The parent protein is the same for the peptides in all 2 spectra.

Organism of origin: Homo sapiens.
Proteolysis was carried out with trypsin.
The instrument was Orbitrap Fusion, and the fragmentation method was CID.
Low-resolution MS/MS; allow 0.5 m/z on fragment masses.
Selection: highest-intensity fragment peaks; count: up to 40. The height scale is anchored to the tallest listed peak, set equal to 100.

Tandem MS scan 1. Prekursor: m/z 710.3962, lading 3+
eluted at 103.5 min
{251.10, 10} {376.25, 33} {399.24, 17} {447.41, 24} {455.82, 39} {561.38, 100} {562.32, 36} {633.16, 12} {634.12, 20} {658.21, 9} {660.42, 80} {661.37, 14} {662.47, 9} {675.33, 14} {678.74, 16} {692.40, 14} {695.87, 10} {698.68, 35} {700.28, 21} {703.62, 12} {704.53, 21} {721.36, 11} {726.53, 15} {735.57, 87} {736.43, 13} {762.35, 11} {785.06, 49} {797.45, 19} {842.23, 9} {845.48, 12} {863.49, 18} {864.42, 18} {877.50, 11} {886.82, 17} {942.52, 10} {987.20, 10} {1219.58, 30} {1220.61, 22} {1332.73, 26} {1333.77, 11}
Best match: (tmt)-QFGISTPGSDLHVNAK(tmt)
Reliability: confident
Annotation: 561.38 -> y3, 735.57 -> b12++, 660.42 -> y4, 785.06 -> b13++, 455.82 -> y6++, 376.25 -> y1, 1219.58 -> b10, 1332.73 -> b11, 447.41 -> y2, 1220.61 -> b10 isotope, 704.53 -> p-H2O+++, 634.12 -> y10++, 797.45 -> y5, 863.49 -> b6, 399.24 -> y5++, 886.82 -> y15++, 726.53 -> b12-H2O++, 675.33 -> b4 or y11-H2O++, 661.37 -> y4 isotope, 845.48 -> b6-H2O, 877.50 -> b15++ or y15-H2O++, 762.35 -> b5, 1333.77 -> b11 isotope, 942.52 -> b7-H2O, 842.23 -> b14++

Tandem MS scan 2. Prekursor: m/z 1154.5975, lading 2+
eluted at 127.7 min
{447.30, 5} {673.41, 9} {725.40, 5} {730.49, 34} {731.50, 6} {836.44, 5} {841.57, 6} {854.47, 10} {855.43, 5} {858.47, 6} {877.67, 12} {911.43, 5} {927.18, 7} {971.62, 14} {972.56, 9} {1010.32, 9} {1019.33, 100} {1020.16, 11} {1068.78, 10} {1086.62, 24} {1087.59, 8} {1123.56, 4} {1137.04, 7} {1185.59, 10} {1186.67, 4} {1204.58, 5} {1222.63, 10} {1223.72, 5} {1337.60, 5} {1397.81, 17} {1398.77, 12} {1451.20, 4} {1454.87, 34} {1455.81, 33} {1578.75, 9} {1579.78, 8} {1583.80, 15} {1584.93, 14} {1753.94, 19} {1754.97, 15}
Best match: GDVPSVGLEGPDVDLQGPEAK(tmt)
Reliability: confident
Annotation: 1019.33 -> y18++, 730.49 -> y5, 1454.87 -> y12, 1455.81 -> y12 isotope, 1086.62 -> y8, 1753.94 -> y15, 1397.81 -> y11, 1583.80 -> y13, 1754.97 -> y15 isotope, 971.62 -> y7, 1584.93 -> y13 isotope, 1398.77 -> y11 isotope, 877.67 -> y15++, 854.47 -> b9, 1222.63 -> b13, 1185.59 -> y9, 1068.78 -> y19++, 1010.32 -> y18-H2O++, 1578.75 -> b16, 673.41 -> y4, 972.56 -> y7 isotope, 1579.78 -> b16 isotope, 1087.59 -> y8 isotope, 927.18 -> y16++, 731.50 -> y5 isotope, 858.47 -> y6, 841.57 -> y6-NH3, 911.43 -> b10, 855.43 -> b9 isotope, 1223.72 -> b13 isotope, 1204.58 -> b13-H2O, 1337.60 -> b14, 836.44 -> b9-H2O, 725.40 -> b8, 447.30 -> y2, 1123.56 -> b12, 1186.67 -> y9 isotope

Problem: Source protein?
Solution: Neuroblast differentiation-associated protein AHNAK (AHNAK, Q09666).